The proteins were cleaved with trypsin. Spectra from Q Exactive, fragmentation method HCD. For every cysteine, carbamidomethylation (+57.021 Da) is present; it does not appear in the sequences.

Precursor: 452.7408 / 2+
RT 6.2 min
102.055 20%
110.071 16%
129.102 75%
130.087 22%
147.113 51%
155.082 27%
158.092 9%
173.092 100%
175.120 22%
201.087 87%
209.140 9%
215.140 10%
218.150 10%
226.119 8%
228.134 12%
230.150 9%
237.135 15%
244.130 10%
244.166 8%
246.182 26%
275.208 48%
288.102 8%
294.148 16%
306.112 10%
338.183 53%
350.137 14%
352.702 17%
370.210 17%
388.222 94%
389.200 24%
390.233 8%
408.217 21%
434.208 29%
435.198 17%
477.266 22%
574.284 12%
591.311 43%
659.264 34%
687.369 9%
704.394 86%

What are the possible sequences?
AELNSDKK
Conf.: confident

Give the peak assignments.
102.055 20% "imm(E)"
110.071 16% "none"
129.102 75% "y1-H2O"
130.087 22% "y1-NH3"
147.113 51% "y1"
155.082 27% "none"
158.092 9% "none"
173.092 100% "a2"
175.120 22% "none"
201.087 87% "b2"
209.140 9% "none"
215.140 10% "none"
218.150 10% "none"
226.119 8% "none"
228.134 12% "LN internal"
230.150 9% "none"
237.135 15% "none"
244.130 10% "DK internal"
244.166 8% "none"
246.182 26% "none"
275.208 48% "y2"
288.102 8% "none"
294.148 16% "none"
306.112 10% "none"
338.183 53% "none"
350.137 14% "none"
352.702 17% "y6^2"
370.210 17% "none"
388.222 94% "none"
389.200 24% "none"
390.233 8% "y3"
408.217 21% "y7-H2O^2"
434.208 29% "none"
435.198 17% "none"
477.266 22% "y4"
574.284 12% "y5-NH3"
591.311 43% "y5"
659.264 34% "none"
687.369 9% "y6-NH3"
704.394 86% "y6"